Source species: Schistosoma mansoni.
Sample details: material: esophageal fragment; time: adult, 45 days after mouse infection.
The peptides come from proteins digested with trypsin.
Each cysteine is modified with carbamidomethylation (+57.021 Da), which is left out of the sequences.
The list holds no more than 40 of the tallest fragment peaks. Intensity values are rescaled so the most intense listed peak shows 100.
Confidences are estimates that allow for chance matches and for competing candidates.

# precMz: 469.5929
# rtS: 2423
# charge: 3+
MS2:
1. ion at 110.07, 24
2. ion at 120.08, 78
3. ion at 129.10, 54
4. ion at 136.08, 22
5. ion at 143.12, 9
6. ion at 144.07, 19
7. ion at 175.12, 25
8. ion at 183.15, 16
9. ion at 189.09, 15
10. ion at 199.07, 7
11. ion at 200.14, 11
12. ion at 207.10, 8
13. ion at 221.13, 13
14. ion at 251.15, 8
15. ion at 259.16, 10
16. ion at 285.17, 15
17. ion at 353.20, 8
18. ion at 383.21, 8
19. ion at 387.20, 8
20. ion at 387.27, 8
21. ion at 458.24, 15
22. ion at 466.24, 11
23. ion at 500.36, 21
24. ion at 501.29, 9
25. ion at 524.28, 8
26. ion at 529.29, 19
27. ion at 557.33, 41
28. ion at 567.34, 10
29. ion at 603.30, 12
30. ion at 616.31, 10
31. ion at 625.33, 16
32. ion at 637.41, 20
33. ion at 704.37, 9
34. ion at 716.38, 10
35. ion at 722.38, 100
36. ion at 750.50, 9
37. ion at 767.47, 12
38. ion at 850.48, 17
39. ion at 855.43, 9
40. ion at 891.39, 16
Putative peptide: DTNLLKPTSVYR, 0.90
Error: +0.2 ppm | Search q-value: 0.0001 | From protein: DH domain-containing protein (A0A3Q0KRP4) | Residues: 149-160 | Organism: Schistosoma mansoni | Neutral mass: 1405.757 Da
Ions assigned:
136.08	immonium Y
175.12	y1
189.09	a2
199.07	b2-H2O
383.21	b7-NH3^2
524.28	y4
625.33	y5
704.37	y6-H2O
722.38	y6
850.48	y7